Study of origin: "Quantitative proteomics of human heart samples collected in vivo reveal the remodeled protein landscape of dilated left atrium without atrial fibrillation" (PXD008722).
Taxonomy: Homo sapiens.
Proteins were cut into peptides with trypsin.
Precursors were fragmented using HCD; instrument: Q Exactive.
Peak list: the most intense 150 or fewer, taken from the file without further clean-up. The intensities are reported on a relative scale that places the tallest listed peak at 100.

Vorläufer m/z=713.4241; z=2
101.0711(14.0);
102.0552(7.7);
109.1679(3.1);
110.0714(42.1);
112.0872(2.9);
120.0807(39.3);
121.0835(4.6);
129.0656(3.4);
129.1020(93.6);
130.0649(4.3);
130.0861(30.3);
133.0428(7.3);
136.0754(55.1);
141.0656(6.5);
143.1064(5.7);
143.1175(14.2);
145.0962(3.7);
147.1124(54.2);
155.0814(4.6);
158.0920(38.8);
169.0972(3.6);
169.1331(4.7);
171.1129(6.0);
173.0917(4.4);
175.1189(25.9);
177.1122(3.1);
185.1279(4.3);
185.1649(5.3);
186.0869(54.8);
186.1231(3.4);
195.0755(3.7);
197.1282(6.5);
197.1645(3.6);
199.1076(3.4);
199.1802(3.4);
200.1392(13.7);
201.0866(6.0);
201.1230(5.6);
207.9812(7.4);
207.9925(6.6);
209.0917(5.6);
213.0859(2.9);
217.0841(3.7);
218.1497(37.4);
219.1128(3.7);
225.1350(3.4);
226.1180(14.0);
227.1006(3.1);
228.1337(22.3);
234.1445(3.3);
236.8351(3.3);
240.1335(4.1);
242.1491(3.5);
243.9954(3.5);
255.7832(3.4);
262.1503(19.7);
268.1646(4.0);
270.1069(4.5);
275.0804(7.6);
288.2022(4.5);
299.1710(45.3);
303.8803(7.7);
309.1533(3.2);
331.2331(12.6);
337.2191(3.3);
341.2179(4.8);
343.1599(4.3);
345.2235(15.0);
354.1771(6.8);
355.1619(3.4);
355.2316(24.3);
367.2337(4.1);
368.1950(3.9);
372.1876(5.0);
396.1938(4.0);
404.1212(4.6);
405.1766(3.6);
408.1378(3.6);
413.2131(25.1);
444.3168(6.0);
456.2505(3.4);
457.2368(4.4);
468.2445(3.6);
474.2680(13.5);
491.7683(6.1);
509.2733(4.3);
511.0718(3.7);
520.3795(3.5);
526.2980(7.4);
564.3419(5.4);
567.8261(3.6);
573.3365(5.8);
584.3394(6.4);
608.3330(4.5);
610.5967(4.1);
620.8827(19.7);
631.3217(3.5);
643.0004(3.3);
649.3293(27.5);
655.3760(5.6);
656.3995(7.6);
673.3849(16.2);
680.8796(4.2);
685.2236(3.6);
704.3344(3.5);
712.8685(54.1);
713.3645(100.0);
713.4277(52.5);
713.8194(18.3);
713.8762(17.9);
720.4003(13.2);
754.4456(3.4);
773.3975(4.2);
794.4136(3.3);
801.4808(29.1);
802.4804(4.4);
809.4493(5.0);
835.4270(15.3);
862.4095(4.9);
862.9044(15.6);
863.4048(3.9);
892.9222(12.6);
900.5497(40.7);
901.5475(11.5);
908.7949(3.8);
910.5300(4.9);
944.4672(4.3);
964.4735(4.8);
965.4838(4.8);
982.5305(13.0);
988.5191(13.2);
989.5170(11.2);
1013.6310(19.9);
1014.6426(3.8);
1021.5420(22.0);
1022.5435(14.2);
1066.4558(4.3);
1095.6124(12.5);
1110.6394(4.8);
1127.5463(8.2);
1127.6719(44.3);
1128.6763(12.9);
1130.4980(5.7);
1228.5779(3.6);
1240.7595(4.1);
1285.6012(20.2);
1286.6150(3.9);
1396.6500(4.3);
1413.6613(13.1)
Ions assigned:
m/z 147.1124: y1 +K
m/z 218.1497: y2 +A
m/z 331.2331: y3 +I
m/z 444.3168: y4 +L
m/z 673.3849: y6 +ND
m/z 801.4808: y7 +K
m/z 900.5497: y8 +V
m/z 1013.6310: y9 +I
m/z 1127.6719: y10 +N
m/z 564.3419: y10^2
m/z 1240.7595: y11 +L
m/z 620.8827: y11^2
m/z 656.3995: y12^2 +A
m/z 186.0869: b2 +NA
m/z 299.1710: b3 +L
m/z 413.2131: b4 +N
m/z 526.2980: b5 +I
m/z 982.5305: b9
m/z 491.7683: b9^2
m/z 1095.6124: b10 +L
m/z 129.1020: y1-18
m/z 130.0861: y1-17
m/z 200.1392: y2-18
m/z 201.1230: y2-17
m/z 655.3760: y6-18
m/z 1110.6394: y10-17
m/z 509.2733: b5-17
m/z 608.3330: b6-17
m/z 158.0920: a2
m/z 713.4277: prec^2
m/z 185.1279: int(AL)
m/z 228.1337: int(LN)
m/z 341.2179: int(LNI)
m/z 343.1599: int(NDL)
m/z 457.2368: int(VKND)
m/z 802.4804: y7 M+1
m/z 901.5475: y8 M+1
m/z 1014.6426: y9 M+1
m/z 1128.6763: y10 M+1
Sequence: NALNIVKNDLIAK [confident]
Modified residues: none | Formula: C63H112N18O19 | Theoretical neutral mass: 1424.8351 Da | Precursor mass error: -1.0 ppm | Bond coverage: 11 of 12 | From protein: C-Jun-amino-terminal kinase-interacting protein 4 (SPAG9, O60271) | Location: 425-437 | Taxon: Homo sapiens | Neutral mass: 1424.834 Da | Order not shown by the fragments: N8-D9